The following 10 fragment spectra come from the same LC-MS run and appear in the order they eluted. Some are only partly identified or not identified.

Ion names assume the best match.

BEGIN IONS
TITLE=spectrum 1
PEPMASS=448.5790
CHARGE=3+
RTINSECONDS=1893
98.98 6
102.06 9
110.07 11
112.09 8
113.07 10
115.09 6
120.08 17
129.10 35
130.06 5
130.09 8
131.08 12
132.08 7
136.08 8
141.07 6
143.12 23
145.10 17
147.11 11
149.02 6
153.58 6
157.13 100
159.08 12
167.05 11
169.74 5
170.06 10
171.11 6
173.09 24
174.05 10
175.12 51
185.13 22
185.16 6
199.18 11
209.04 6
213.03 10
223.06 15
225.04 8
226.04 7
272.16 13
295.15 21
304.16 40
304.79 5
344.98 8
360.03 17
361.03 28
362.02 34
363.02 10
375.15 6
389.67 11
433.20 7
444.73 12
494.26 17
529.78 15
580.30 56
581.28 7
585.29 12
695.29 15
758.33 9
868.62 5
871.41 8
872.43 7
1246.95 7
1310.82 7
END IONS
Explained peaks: 175.12 y1, 304.16 y2, 433.20 y3, 295.15 y4²⁺, 444.73 y7²⁺, 494.26 y8²⁺, 529.78 y9²⁺, 580.30 y10²⁺, 185.13 b2, 758.33 y6-NH3, 157.13 a2, 272.16 internal TAV, 102.06 Imm-E, 112.09 Imm-R-NH3
Rank 1: AITAVIADREER
Assignment confidence: almost certain
Alternative assignments: none in contention
Share of listed intensity explained: 42% | Bonds covered: 8 of 11 | Residues whose order the peaks leave open: A1-I2, I6-D8

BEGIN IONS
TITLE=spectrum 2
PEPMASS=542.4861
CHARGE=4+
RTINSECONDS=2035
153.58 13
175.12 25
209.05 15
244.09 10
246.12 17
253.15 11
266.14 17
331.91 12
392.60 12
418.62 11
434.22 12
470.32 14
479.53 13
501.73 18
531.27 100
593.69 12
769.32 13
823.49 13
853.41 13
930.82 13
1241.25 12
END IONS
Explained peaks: 175.12 y1, 434.22 y4, 531.27 y5, 266.14 y5²⁺, 853.41 y8, 479.53 y13³⁺, 769.32 y14²⁺, 244.09 b3
Rank 1: AGDC(+57.02)LLTHDDTDQGHPMAGR
Assignment confidence: highly likely
Alternative assignments: none in contention
Share of listed intensity explained: 54% | Bonds covered: 7 of 19 | Residues whose order the peaks leave open: A1-D3, C4-L6, H8-D12, Q13-H15, M17-G19

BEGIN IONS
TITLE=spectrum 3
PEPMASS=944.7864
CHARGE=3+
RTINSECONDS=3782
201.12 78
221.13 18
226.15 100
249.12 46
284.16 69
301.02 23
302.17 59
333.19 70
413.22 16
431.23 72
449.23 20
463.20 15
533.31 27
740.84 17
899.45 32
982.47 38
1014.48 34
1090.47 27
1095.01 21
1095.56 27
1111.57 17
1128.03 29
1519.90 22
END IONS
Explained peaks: 333.19 y2, 533.31 y4, 1014.48 y18²⁺, 201.12 b2, 302.17 b3, 449.23 b4, 740.84 y13-H2O²⁺, 982.47 y18-CH4SO²⁺, 284.16 b3-H2O, 431.23 b4-H2O, 221.13 internal TF-CO, 226.15 internal PK, 249.12 internal TF
Rank 1: TVTFMPKPIFGDNGSGM(+15.99)HTHQSIWK
Assignment confidence: highly likely
Alternative assignments: none in contention
Share of listed intensity explained: 74% | Bonds covered: 6 of 24 | Residues whose order the peaks leave open: T1-V2, M5-K7, P8-Q21, S22-I23, W24-K25

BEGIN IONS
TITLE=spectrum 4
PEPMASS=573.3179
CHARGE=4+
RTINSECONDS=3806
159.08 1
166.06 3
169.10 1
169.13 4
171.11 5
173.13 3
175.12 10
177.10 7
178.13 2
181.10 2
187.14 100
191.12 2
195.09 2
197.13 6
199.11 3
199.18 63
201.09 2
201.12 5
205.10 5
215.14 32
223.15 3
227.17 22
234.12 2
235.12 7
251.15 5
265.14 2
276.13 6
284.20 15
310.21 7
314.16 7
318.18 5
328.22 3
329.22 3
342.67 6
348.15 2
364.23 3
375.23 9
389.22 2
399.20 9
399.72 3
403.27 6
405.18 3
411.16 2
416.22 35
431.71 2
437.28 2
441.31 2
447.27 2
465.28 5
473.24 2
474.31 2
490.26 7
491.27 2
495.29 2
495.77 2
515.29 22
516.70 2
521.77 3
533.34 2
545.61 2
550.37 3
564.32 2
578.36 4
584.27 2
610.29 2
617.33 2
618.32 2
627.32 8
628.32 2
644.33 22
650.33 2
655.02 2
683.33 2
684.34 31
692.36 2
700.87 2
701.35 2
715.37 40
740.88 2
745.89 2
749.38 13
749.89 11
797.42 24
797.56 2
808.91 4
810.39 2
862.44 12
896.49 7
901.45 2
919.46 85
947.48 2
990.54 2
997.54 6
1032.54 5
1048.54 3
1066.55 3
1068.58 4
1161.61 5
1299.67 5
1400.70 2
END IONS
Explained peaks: 175.12 y1, 375.23 y3, 490.26 y4, 627.32 y5, 314.16 y5²⁺, 684.34 y6, 342.67 y6²⁺, 797.42 y7, 896.49 y8, 997.54 y9, 1068.58 y10, 1299.67 y13, 650.33 y13²⁺, 1400.70 y14, 700.87 y14²⁺, 749.38 y15²⁺, 545.61 y16³⁺, 215.14 b2, 328.22 b3, 473.24 y4-NH3, 610.29 y5-NH3, 692.36 y14-NH3²⁺, 740.88 y15-NH3²⁺, 808.91 y16-H2O²⁺, 197.13 b2-H2O, 310.21 b3-H2O, 187.14 a2, 364.23 internal LLH, 411.16 internal GHDT, 441.31 internal LITL, 465.28 internal TLLH
Rank 1: TLITLLHPTSGSATVLGHDTVR at M+1
Assignment confidence: highly likely
Alternative assignments: none in contention
Share of listed intensity explained: 39% | Bonds covered: 15 of 21 | Residues whose order the peaks leave open: T1-L2, T4-L6, S10-S12, T20-V21
Another precursor seems to contribute: LLGFAEVPGSR (2+, m/z 573.32): 227.17 b2, 284.20 b3, 416.22 y4, 515.29 y5, 644.33 y6, 715.37 y7, 862.44 y8, 919.46 y9, 1032.54 y10

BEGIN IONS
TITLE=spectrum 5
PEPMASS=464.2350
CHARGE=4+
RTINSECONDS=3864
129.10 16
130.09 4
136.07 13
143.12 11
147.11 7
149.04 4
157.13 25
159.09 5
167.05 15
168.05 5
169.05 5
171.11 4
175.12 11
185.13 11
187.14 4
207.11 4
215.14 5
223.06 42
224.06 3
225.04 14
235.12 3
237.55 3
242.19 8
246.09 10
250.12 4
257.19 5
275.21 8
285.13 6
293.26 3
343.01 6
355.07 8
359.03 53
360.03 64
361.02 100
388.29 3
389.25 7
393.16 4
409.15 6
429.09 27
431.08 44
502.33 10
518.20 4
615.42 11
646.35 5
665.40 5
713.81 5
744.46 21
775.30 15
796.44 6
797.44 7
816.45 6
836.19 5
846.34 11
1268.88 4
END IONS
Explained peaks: 147.11 y1, 275.21 y2, 388.29 y3, 665.40 y5, 796.44 y6, 171.11 b2, 129.10 y1-H2O, 130.09 y1-NH3, 257.19 y2-H2O, 143.12 a2, 136.07 Imm-Y
Rank 1: VAGDRMDEAIMNYIKK
Assignment confidence: highly likely
Alternative assignments: none in contention
Share of listed intensity explained: 12% | Bonds covered: 6 of 15 | Residues whose order the peaks leave open: V1-A2, G3-I10, N12-Y13

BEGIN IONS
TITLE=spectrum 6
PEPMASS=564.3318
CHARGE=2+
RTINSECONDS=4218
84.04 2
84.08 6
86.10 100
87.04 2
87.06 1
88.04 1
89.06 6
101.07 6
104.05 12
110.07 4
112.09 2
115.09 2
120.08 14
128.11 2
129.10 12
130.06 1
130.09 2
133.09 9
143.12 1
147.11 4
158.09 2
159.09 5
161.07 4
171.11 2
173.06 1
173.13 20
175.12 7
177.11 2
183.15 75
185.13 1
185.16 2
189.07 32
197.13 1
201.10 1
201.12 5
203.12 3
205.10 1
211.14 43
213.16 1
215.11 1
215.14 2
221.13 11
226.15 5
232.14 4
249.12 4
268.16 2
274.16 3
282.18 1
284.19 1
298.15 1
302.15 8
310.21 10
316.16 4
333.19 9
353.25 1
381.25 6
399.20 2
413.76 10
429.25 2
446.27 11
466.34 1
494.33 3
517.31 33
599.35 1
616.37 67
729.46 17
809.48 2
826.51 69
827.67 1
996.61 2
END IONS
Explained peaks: 175.12 y1, 232.14 y2, 333.19 y3, 446.27 y4, 517.31 y5, 616.37 y6, 729.46 y7, 826.51 y8, 413.76 y8²⁺, 996.61 y10, 189.07 b2, 302.15 b3, 399.20 b4, 158.09 y1-NH3, 215.11 y2-NH3, 316.16 y3-NH3, 429.25 y4-NH3, 599.35 y6-NH3, 809.48 y8-NH3, 161.07 a2, 274.16 a3, 143.12 internal GI-CO, 171.11 internal GI, 183.15 internal IP-CO, 185.13 internal AL, 185.16 internal IV-CO, 197.13 internal LT-H2O, 211.14 internal IP, 213.16 internal IV, 215.14 internal LT, 268.16 internal GIP, 284.19 internal IVA, 310.21 internal PIV, 381.25 internal GIPI, 494.33 internal PIVAL, 86.10 Imm-L/I, 104.05 Imm-M, 112.09 Imm-R-NH3
Rank 1: MGIPIVALTGR
Assignment confidence: almost certain
Alternative assignments: none in contention
Share of listed intensity explained: 80% | Bonds covered: 10 of 10 | Residues whose order the peaks leave open: none

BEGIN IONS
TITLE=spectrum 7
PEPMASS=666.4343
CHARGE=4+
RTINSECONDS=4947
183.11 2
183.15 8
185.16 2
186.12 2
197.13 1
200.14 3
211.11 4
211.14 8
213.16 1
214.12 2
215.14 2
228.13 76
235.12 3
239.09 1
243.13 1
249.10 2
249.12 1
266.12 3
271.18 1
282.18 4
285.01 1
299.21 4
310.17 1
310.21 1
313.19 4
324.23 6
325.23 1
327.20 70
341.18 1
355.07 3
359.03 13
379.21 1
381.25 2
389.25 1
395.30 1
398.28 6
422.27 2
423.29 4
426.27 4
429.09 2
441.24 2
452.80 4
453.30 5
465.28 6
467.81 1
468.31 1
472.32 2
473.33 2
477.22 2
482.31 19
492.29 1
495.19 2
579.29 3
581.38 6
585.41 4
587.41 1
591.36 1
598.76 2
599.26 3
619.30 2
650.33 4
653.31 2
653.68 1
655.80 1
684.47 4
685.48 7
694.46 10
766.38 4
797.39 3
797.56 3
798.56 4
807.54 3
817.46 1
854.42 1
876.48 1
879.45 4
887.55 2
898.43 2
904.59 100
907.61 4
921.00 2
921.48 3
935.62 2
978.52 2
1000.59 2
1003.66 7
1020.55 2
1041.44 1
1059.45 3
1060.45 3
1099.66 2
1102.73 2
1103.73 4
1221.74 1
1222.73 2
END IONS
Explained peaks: -
Rank 1: unassigned
Several fragments fit a peptide of similar m/z: LNVVPIIVPPLR (2+, m/z 665.43): 228.13 b2, 327.20 b3, 426.27 b4, 482.31 y4, 581.38 y5, 807.54 y7, 904.59 y8, 1102.73 y10

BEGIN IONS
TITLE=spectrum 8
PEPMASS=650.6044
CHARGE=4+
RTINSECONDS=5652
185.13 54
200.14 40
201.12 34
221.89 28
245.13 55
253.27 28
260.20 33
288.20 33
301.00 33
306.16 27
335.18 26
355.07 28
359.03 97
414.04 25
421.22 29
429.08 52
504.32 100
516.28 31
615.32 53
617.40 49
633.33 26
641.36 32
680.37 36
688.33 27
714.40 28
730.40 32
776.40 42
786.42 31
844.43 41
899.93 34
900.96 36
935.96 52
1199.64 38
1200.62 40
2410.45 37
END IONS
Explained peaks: 260.20 y2, 504.32 y4, 617.40 y5, 786.42 y14²⁺, 185.13 b2, 1199.64 y21-NH3²⁺
Rank 1: LAQDRPSLFITHNGLGFDLPFIK
Assignment confidence: about even
Alternative assignments: none in contention

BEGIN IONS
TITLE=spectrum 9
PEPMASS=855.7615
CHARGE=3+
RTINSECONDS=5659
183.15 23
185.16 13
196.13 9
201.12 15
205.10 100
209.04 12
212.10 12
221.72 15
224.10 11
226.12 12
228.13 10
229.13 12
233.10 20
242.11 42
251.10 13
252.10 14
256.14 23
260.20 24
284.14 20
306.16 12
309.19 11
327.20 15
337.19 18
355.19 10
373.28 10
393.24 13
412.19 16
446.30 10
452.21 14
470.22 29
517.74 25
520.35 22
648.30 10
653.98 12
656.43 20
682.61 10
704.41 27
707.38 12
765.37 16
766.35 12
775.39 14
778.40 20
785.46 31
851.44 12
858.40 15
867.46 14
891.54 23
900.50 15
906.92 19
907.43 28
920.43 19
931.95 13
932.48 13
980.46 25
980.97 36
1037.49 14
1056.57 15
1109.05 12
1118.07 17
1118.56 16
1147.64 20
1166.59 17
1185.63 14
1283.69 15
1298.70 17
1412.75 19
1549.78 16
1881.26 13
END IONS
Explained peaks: -
Rank 1: unidentified

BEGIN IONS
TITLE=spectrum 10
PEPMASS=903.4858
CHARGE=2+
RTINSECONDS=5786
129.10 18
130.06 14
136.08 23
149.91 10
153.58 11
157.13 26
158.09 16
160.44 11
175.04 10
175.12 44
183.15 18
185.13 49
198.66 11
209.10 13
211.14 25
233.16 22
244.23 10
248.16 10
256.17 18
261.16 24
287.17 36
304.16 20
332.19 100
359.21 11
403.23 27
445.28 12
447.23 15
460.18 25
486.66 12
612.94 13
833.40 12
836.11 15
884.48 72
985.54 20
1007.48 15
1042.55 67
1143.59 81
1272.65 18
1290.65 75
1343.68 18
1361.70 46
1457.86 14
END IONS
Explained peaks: 175.12 y1, 304.16 y2, 884.48 y8, 1042.55 y10, 1143.59 y11, 1290.65 y12, 1361.70 y13, 185.13 b2, 332.19 b3, 445.28 b4, 158.09 y1-NH3, 1272.65 y12-H2O, 1343.68 y13-H2O, 157.13 a2, 183.15 internal PL-CO, 211.14 internal PL, 233.16 internal LF-CO, 261.16 internal LF
Rank 1: ALFLAFTGTPLIAGEER
Assignment confidence: almost certain
Alternative assignments: none in contention
Share of listed intensity explained: 66% | Bonds covered: 9 of 16 | Residues whose order the peaks leave open: A1-L2, G8-T9, P10-E15

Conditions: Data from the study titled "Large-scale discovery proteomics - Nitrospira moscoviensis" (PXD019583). The sample material stems from Nitrospira moscoviensis. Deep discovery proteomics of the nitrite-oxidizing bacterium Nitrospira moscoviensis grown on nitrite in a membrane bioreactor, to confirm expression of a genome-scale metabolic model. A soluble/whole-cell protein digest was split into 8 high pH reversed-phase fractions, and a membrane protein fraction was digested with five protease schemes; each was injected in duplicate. Recorded for this sample: run type: fraction series; strain: M-1; genome: NZ_CP011801.1; material: cells; medium: NOB mineral salts medium with nitrite; setting: membrane bioreactor, steady state; extract: soluble protein fraction, high pH reversed-phase fractionated; fraction: high pH fraction 8. Proteins were cut into peptides with trypsin. Which instrument? Q Exactive.